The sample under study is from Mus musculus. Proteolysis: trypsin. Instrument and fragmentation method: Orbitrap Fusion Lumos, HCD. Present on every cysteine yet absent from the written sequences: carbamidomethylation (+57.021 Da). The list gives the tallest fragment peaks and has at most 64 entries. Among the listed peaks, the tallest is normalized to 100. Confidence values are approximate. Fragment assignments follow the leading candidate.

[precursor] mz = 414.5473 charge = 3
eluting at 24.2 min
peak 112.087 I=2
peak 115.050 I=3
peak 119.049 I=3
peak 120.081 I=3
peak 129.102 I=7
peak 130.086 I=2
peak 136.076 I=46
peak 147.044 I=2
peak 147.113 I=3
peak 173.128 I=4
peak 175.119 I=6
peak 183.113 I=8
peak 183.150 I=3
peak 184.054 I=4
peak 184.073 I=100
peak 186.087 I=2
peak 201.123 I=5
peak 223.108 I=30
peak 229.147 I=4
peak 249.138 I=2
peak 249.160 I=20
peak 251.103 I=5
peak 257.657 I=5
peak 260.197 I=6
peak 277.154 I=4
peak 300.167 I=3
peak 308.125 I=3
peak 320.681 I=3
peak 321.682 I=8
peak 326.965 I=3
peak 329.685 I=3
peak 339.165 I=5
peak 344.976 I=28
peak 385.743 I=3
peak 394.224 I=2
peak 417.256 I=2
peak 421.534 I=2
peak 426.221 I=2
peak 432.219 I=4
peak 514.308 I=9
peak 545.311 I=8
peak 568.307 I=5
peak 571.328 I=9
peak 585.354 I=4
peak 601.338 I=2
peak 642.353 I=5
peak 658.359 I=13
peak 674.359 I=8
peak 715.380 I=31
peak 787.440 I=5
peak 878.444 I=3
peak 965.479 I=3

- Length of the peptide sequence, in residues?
  Residue count: 10.

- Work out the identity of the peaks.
  y1 = 175.12, y2 = 417.26, y3 = 514.31, y3++ = 257.66, y4 = 571.33, y5 = 658.36, y5++ = 329.69, y6 = 715.38, y7 = 878.44, y8 = 965.48, b2 = 277.15, y5-H2O++ = 320.68, a2 = 249.16, int(SYG) = 308.13, imm. R-NH3 = 112.09, imm. Y = 136.08

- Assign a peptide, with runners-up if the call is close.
  YLSYGSGPK[GG]R (high)